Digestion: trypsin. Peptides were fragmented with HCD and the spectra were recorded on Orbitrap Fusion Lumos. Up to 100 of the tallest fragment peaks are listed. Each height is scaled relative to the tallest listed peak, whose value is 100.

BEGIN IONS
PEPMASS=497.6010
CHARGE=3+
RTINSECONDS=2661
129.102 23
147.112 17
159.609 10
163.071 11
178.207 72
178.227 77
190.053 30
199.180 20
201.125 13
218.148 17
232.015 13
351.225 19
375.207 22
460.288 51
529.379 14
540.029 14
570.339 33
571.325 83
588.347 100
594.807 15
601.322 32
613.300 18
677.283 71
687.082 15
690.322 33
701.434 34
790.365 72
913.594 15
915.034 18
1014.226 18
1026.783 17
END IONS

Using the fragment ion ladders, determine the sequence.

The precursor is at m/z 497.6010, its charge is 3+, and its neutral mass is 1489.781 Da.

y series | from C-terminus | start H2O + H+ (19.018):
y1 147.112: +128.094 = K
y2 218.148: +71.036 = A
y? 460.288: +242.140 = a gap consistent with E + L/I, or K + N
y? 588.347: +128.059 = Q
y? 701.434: +113.087 = L/I
What remains between the final y ion and the whole peptide (MH+)? 789.35 = a gap of unknown composition

With a proton (1.007) as the starting point, the b ladder from the N-terminus reads:
b1 190.053: +189.046 = M(+15.99) with the terminal +42.01
b? 677.283: +487.230 = a gap of unknown composition
b? 790.365: +113.082 = L/I

That gives [+42.0106]-M[+15.9949]<gap 487.230>LLQ<gap 242.140>AK; these steps do not settle the rest. I and L are not distinguished.

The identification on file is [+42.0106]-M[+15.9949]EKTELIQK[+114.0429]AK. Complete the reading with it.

The gap of 487.230 is EKTE, calculated 487.228.
The gap of 242.140 is K[+114.0429], calculated 242.138.
Peptide mass: 1489.781 Da (calculated).

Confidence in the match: firm, 99%
Peak labels:
m/z 147.112: y1 +K
m/z 218.148: y2 +A
m/z 460.288: y3 +K[+114.0429]
m/z 588.347: y4 +Q
m/z 701.434: y5 +I
m/z 351.225: y5^2
m/z 190.053: b1 +[+42.0106]-M[+15.9949]
m/z 677.283: b5
m/z 790.365: b6 +L
m/z 129.102: y1-18
m/z 201.125: y2-17
m/z 570.339: y4-18
m/z 571.325: y4-17